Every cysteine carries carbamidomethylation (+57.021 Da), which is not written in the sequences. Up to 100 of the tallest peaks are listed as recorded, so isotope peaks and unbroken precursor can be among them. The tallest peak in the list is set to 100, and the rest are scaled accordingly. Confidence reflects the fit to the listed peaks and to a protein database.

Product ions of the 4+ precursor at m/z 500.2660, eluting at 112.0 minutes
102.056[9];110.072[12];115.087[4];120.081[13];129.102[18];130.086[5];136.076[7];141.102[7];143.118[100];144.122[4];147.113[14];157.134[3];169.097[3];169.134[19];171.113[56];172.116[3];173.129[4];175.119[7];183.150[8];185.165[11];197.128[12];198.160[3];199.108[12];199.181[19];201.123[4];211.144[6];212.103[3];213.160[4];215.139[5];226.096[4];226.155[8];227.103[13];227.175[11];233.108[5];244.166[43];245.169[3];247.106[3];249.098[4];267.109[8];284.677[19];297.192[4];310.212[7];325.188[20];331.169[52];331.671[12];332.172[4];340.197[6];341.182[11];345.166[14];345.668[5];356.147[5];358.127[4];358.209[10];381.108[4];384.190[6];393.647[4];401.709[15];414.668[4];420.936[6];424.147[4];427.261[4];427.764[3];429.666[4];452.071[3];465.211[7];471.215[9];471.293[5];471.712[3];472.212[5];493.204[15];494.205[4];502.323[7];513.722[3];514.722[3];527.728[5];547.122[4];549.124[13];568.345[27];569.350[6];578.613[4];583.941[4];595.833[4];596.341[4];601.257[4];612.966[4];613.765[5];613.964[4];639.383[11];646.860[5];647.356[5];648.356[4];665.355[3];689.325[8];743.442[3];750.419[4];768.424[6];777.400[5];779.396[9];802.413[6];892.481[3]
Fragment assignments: 147.113 = y1, 244.166 = y2, 358.209 = y3, 471.293 = y4, 568.345 = y5, 284.677 = y5++, 639.383 = y6, 768.424 = y7, 129.102 = y1-H2O, 130.086 = y1-NH3, 226.155 = y2-H2O, 340.197 = y3-H2O, 341.182 = y3-NH3, 750.419 = y7-H2O, 102.056 = immonium E, 110.072 = immonium H, 245.169 = y2 isotope, 569.350 = y5 isotope
Likeliest peptide: [+42.0106]-VAPEEHPTLLTEAPLNPK (probable, 90%)
Mods: acetylation on the N-terminus
Formula: C90H144N22O29
Calculated mass: 1997.0470 Da
Bonds covered: 7 of 17

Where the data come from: The sample was sourced from Homo sapiens. Experimental condition: material: colorectal tissue, microdissected cells (FFPE); clinical group: adenoma. Enzyme used for proteolysis: trypsin. Fragmentation type: HCD.